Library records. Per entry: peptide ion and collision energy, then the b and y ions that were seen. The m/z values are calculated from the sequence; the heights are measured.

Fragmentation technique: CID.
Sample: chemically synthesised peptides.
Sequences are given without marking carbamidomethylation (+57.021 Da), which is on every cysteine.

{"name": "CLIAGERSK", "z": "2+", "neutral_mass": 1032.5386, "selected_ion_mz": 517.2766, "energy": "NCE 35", "mass_to_charge": [234.145, 274.122, 324.177, 380.719, 387.206, 390.246, 437.261, 444.224, 458.243, 576.310, 644.307, 647.347, 760.431, 800.408, 873.515, 887.440], "h": [4, 42, 1, 9, 54, 13, 4, 3, 11, 52, 10, 100, 84, 4, 1, 5], "ann": ["y2", "b2", "y6++", "y7++", "b3", "y3", "y8++", "b8++", "b4", "y5", "b6", "y6", "y7", "b7", "y8", "b8"]}

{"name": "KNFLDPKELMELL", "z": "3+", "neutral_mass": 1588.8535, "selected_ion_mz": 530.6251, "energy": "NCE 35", "mass_to_charge": [245.186, 374.229, 486.775, 503.298, 505.269, 543.303, 544.289, 608.823, 618.325, 673.345, 674.365, 729.887], "h": [6, 2, 27, 4, 3, 4, 3, 9, 5, 55, 8, 100], "ann": ["y2", "y3", "y8++", "b4", "y4", "b9++", "y9++", "b10++", "b5", "b11++", "y11++", "b12++"]}

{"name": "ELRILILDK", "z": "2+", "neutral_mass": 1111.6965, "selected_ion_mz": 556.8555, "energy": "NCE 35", "mass_to_charge": [244.658, 262.140, 357.742, 375.224, 399.235, 435.792, 483.803, 488.308, 492.334, 512.319, 601.392, 625.403, 714.476, 738.487, 851.571, 870.577, 966.598], "h": [3, 19, 2, 19, 3, 2, 2, 8, 100, 3, 5, 12, 4, 36, 43, 2, 52], "ann": ["y4++", "y2", "y6++", "y3", "b3", "y7++", "b8++", "y4", "y8++", "b4", "y5", "b5", "y6", "b6", "b7", "y7", "b8"]}

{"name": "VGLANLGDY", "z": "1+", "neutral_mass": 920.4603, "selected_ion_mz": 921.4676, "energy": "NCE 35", "mass_to_charge": [297.108, 341.218, 354.130, 455.261, 467.214, 568.345, 581.257, 625.367, 652.294, 740.394, 765.378, 822.399], "h": [1, 1, 3, 12, 6, 32, 29, 11, 17, 100, 15, 8], "ann": ["y2", "b4", "y3", "b5", "y4", "b6", "y5", "b7", "y6", "b8", "y7", "y8"]}

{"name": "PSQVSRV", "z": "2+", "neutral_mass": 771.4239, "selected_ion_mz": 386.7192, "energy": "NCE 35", "mass_to_charge": [185.092, 274.187, 294.677, 313.151, 328.180, 338.193, 361.219, 412.219, 460.288, 499.251, 588.346, 655.352, 675.378], "h": [34, 6, 30, 23, 29, 4, 48, 13, 71, 2, 100, 2, 63], "ann": ["b2", "y2", "y5++", "b3", "b6++", "y6++", "y3", "b4", "y4", "b5", "y5", "b6", "y6"]}

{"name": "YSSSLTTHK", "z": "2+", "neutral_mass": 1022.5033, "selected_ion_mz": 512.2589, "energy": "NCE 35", "mass_to_charge": [147.113, 251.103, 284.172, 300.179, 338.135, 343.695, 385.219, 387.211, 425.167, 430.727, 439.206, 486.267, 538.251, 599.351, 639.298, 686.383, 740.346, 773.415, 860.447, 877.405], "h": [2, 26, 5, 1, 2, 2, 14, 45, 3, 38, 3, 51, 4, 24, 3, 44, 1, 100, 32, 15], "ann": ["y1", "b2", "y2", "y5++", "b3", "y6++", "y3", "y7++", "b4", "y8++", "b8++", "y4", "b5", "y5", "b6", "y6", "b7", "y7", "y8", "b8"]}

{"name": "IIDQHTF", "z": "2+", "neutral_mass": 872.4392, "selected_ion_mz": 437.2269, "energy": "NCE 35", "mass_to_charge": [166.086, 227.175, 267.134, 342.202, 354.687, 380.685, 404.193, 532.251, 607.320, 647.278, 708.367, 760.362], "h": [2, 35, 2, 4, 3, 5, 2, 6, 2, 100, 3, 9], "ann": ["y1", "b2", "y2", "b3", "b6++", "y6++", "y3", "y4", "b5", "y5", "b6", "y6"]}

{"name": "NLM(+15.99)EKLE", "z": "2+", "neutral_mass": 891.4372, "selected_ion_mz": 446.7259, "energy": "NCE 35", "mass_to_charge": [148.060, 228.134, 261.145, 316.657, 333.162, 373.199, 375.170, 389.239, 504.212, 518.282, 632.307, 665.317, 745.391], "h": [14, 29, 9, 1, 5, 5, 8, 33, 6, 29, 10, 100, 31], "ann": ["y1", "b2", "y2", "b5++", "y5++", "b6++", "b3", "y3", "b4", "y4", "b5", "y5", "b6"]}

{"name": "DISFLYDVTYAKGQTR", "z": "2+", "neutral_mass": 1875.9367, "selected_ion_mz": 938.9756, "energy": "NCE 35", "mass_to_charge": [276.167, 316.150, 404.225, 461.247, 462.749, 463.219, 512.283, 569.796, 576.303, 589.342, 651.328, 660.379, 707.870, 708.856, 737.367, 739.366, 781.404, 801.396, 823.442, 824.920, 851.920, 854.393, 881.462, 924.490, 953.461, 1023.558, 1054.509, 1138.585, 1217.573, 1288.610, 1301.648, 1414.733, 1416.705, 1473.726, 1561.801, 1601.785, 1648.833, 1702.832], "h": [3, 3, 4, 39, 10, 10, 7, 3, 17, 28, 13, 45, 25, 9, 4, 12, 36, 3, 52, 54, 6, 23, 58, 100, 9, 68, 10, 75, 25, 4, 90, 26, 1, 6, 3, 4, 4, 7], "ann": ["y2", "b3", "y3", "y4", "y8++", "b4", "y9++", "y10++", "b5", "y5", "y11++", "y6", "y12++", "b12++", "b13++", "b6", "y13++", "b14++", "y7", "y14++", "b15++", "b7", "y15++", "y8", "b8", "y9", "b9", "y10", "b10", "b11", "y11", "y12", "b12", "b13", "y13", "b14", "y14", "b15"]}

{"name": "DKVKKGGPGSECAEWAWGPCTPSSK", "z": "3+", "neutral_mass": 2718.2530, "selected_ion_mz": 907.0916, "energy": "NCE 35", "mass_to_charge": [343.198, 388.684, 418.230, 471.293, 510.234, 519.277, 542.293, 599.388, 622.309, 656.409, 657.827, 679.308, 713.430, 722.348, 776.361, 810.483, 815.388, 818.848, 833.382, 850.907, 867.505, 883.369, 926.885, 943.946, 954.537, 955.396, 972.457, 1003.922, 1019.461, 1020.983, 1032.433, 1060.944, 1083.579, 1090.499, 1100.999, 1124.991, 1151.523, 1189.039, 1200.049, 1238.573, 1243.610, 1276.578, 1287.081, 1314.647, 1405.620, 1443.690, 1476.658, 1636.688, 1700.806], "h": [4, 2, 13, 2, 2, 3, 2, 3, 2, 2, 7, 2, 8, 17, 36, 2, 45, 1, 81, 100, 2, 1, 2, 93, 2, 2, 50, 3, 60, 12, 2, 3, 3, 32, 3, 8, 30, 7, 3, 5, 4, 16, 2, 1, 4, 2, 2, 1, 1], "ann": ["b3", "y7++", "y4", "b4", "y9++", "y5", "b11++", "b5", "b12++", "b6", "b13++", "y6", "b7", "b14++", "y7", "b8", "b15++", "y14++", "y8", "b16++", "b9", "y15++", "y16++", "b17++", "b10", "y17++", "b18++", "y18++", "y9", "b19++", "y19++", "y20++", "b11", "y10", "b20++", "y21++", "b21++", "y22++", "b22++", "y23++", "b12", "y11", "b24++", "b13", "y12", "b14", "y13", "y14", "b16"]}

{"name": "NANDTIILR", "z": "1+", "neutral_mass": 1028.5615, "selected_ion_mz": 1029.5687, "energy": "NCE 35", "mass_to_charge": [401.287, 415.157, 514.371, 516.205, 615.419, 629.289, 730.446, 742.373, 844.489, 855.457, 915.526], "h": [2, 2, 4, 2, 100, 4, 5, 4, 1, 1, 4], "ann": ["y3", "b4", "y4", "b5", "y5", "b6", "y6", "b7", "y7", "b8", "y8"]}

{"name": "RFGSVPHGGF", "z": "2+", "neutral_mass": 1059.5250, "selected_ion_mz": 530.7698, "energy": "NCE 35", "mass_to_charge": [166.086, 223.108, 280.129, 304.177, 322.679, 361.198, 391.209, 417.188, 419.720, 448.230, 514.241, 547.299, 613.309, 644.352, 757.363, 781.410, 904.431], "h": [6, 1, 4, 1, 5, 1, 65, 12, 59, 77, 37, 100, 2, 16, 1, 22, 3], "ann": ["y1", "y2", "y3", "b2", "b6++", "b3", "b7++", "y4", "b8++", "b4", "y5", "b5", "y6", "b6", "y8", "b7", "y9"]}

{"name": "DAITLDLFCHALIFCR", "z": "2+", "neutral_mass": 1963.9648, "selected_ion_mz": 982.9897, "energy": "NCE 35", "mass_to_charge": [300.155, 335.150, 401.203, 482.218, 514.287, 538.760, 593.782, 595.302, 612.294, 629.314, 668.836, 685.842, 708.386, 726.350, 742.398, 779.423, 782.892, 815.919, 833.416, 889.467, 895.934, 916.482, 925.476, 1049.497, 1076.513, 1186.556, 1223.581, 1257.593, 1336.665, 1370.677, 1451.692, 1483.761, 1564.776, 1630.830, 1665.824, 1790.860], "h": [5, 5, 10, 50, 7, 3, 8, 48, 5, 18, 27, 12, 42, 13, 10, 52, 27, 20, 68, 40, 5, 58, 73, 12, 72, 22, 100, 28, 55, 52, 55, 67, 8, 13, 13, 12], "ann": ["b3", "y2", "b4", "y3", "b5", "y8++", "b10++", "y4", "y9++", "b6", "y10++", "b12++", "y5", "y11++", "b7", "y6", "y12++", "b14++", "y13++", "b8", "b15++", "y7", "y15++", "b9", "y8", "b10", "y9", "b11", "y10", "b12", "y11", "b13", "y12", "b14", "y13", "b15"]}